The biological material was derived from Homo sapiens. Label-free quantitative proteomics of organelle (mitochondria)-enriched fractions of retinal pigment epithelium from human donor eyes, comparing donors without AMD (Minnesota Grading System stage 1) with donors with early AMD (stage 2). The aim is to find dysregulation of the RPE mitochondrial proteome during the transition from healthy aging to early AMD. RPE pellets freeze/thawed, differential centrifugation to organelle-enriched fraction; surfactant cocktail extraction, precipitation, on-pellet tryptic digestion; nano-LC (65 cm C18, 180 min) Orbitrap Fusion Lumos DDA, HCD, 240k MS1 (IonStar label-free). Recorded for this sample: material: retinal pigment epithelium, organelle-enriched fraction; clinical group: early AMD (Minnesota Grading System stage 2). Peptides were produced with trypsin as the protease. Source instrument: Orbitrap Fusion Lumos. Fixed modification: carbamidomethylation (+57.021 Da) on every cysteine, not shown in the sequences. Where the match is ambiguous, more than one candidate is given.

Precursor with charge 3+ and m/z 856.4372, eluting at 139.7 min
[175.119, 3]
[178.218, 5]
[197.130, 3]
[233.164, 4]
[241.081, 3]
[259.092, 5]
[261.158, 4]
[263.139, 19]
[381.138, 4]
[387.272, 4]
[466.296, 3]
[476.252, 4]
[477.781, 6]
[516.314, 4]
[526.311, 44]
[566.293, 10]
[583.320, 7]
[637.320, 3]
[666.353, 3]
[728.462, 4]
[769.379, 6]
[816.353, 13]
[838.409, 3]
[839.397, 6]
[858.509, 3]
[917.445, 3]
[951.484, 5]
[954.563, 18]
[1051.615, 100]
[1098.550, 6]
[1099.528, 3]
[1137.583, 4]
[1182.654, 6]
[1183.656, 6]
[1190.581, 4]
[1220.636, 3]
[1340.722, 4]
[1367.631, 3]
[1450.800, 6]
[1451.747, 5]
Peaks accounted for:
y1+	175.119
y3+	387.272
y4+	516.314
y6+	728.462
y8+	954.563
y8++	477.781
y9+	1051.615
y9++	526.311
y10+	1182.654
y12+	1340.722
b5+	583.320
b7+	769.379
b10+	1098.550
y13-H2O+	1451.747
b5-NH3+	566.293
b8-H2O+	838.409
b8-NH3+	839.397
b9-H2O+	951.484
int. EE-H2O	241.081
int. EE	259.092
y10+ M+1	1183.656
Peptide candidates: {"QLNNLADSIEEGTMPPELVEVIR": "near certain"}
Mods: none | Elemental formula: C110H183N29O39S | Mass error: -2.0 ppm | Intensity explained: 73% | Organism: Homo sapiens | Measured neutral mass: 2566.290 Da